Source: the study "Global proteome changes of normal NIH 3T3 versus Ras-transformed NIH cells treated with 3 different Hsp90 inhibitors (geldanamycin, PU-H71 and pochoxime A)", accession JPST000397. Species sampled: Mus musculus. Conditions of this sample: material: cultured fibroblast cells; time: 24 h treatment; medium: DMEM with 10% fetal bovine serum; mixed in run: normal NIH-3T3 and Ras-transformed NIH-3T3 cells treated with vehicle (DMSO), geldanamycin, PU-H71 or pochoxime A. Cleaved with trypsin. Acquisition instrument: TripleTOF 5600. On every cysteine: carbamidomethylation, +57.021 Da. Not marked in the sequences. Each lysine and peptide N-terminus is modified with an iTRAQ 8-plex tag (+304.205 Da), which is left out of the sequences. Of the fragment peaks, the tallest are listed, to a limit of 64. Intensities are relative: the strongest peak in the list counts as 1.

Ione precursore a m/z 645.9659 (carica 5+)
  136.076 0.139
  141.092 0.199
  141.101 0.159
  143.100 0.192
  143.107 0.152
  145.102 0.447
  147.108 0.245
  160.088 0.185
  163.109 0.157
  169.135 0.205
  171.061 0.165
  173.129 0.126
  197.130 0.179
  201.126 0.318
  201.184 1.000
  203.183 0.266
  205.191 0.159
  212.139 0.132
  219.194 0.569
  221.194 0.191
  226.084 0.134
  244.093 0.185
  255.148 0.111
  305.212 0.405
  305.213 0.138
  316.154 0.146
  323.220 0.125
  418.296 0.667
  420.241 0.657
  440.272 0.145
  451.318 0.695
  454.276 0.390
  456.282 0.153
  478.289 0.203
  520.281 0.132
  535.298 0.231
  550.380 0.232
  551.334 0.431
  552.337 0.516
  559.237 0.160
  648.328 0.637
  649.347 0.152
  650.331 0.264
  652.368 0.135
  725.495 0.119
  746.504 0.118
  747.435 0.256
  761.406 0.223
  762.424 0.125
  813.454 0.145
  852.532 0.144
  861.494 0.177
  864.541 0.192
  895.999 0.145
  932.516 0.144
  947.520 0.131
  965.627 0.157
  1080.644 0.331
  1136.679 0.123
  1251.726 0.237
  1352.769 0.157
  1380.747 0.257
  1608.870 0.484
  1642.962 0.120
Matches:
1. DKLDGNELDLSLSDLNEVPVK [near certain]
Modified residues: only the fixed ones
Molecular formula: C120[13C]21H237N34[15N]3O47
Theoretical neutral mass: 3224.7908 Da
Mass error: +0.7 ppm
Bond coverage: 12 of 20
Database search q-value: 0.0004
From protein: Leucine-rich repeat-containing protein 59 (Lrrc59, Q922Q8)
Residues the ladder does not order: G5-N6, S11-E17, V18-P19
Fragment assignments:
305.213  whole tag
420.241  b1
451.318  y1
550.380  y2
746.504  y4
747.435  b8^2
852.532  b2
861.494  b10^2
895.999  b11-18^2
965.627  b3
1080.644  b4
1251.726  b6
1352.769  a7
1380.747  b7
1608.870  b9